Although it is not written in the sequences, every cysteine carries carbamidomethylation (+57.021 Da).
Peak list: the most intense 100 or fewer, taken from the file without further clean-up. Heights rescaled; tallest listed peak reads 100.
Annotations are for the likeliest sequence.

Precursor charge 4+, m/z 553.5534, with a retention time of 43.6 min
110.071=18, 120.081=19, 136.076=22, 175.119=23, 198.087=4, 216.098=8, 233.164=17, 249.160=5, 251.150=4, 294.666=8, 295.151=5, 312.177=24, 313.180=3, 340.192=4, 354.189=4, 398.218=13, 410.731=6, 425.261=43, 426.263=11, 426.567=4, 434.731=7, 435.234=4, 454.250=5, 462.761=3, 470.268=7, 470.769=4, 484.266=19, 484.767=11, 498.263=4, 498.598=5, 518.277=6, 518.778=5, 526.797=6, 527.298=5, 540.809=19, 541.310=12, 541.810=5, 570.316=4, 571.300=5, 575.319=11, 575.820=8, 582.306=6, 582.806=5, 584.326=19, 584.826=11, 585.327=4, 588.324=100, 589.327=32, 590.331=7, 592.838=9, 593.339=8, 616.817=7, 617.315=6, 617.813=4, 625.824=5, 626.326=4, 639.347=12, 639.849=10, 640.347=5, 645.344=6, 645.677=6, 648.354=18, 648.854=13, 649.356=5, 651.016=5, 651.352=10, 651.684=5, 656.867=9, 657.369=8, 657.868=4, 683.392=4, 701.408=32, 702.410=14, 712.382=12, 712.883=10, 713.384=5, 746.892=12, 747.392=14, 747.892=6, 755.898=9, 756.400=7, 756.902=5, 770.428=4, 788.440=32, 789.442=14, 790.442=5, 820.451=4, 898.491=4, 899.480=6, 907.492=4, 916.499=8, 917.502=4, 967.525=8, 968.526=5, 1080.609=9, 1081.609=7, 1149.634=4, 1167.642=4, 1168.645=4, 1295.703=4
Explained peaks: 175.12 (y1); 312.18 (y2); 425.26 (y3); 588.32 (y4); 294.67 (y4^2+); 701.41 (y5); 788.44 (y6); 916.50 (y7); 907.49 (y14^2+); 454.25 (y14^4+); 651.02 (y15^3+); 398.22 (b3); 434.73 (b6^2+); 967.53 (b7); 484.27 (b7^2+); 1080.61 (b8); 540.81 (b8^2+); 1167.64 (b9); 584.33 (b9^2+); 1295.70 (b10); 648.35 (b10^2+); 712.38 (b11^2+); 755.90 (b12^2+); 295.15 (y2-NH3); 570.32 (y4-H2O); 571.30 (y4-NH3); 770.43 (y6-H2O); 898.49 (y7-H2O); 899.48 (y7-NH3); 1149.63 (b9-H2O); 575.32 (b9-H2O^2+); 639.35 (b10-H2O^2+); 746.89 (b12-H2O^2+); 747.39 (b12-NH3^2+); 233.16 (a2); 198.09 (int SQ-H2O); 216.10 (int SQ); 251.15 (int LH); 527.30 (int LYLH); 110.07 (imm(H)); 120.08 (imm(F)); 136.08 (imm(Y)); 313.18 (y2 M+1); 426.26 (y3 M+1); 435.23 (b6^2+ M+1); 484.77 (b7^2+ M+1); 541.31 (b8^2+ M+1); 541.81 (b8^2+ M+2); 575.82 (b9-H2O^2+ M+1); 584.83 (b9^2+ M+1); 585.33 (b9^2+ M+2); 589.33 (y4 M+1); 590.33 (y4 M+2); 639.85 (b10-H2O^2+ M+1); 640.35 (b10-H2O^2+ M+2); 648.85 (b10^2+ M+1); 649.36 (b10^2+ M+2); 651.35 (y15^3+ M+1); 651.68 (y15^3+ M+2); 702.41 (y5 M+1); 712.88 (b11^2+ M+1); 713.38 (b11^2+ M+2); 747.89 (b12-NH3^2+ M+1); 756.40 (b12^2+ M+1); 756.90 (b12^2+ M+2); 789.44 (y6 M+1); 790.44 (y6 M+2); 917.50 (y7 M+1); 968.53 (b7 M+1); 1081.61 (b8 M+1); 1168.65 (b9 M+1)
Peptide candidates:
- FLHWRQVLSQQSLYLHR: almost certain, 99%
PTMs: none; Precursor error: -0.7 ppm; Precursor neutral mass: 2210.184 Da; Residues whose order the peaks leave open: F1-L2, W4-Q6

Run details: Sample: Homo sapiens. Enzyme used for proteolysis: trypsin. The spectra were recorded with HCD fragmentation.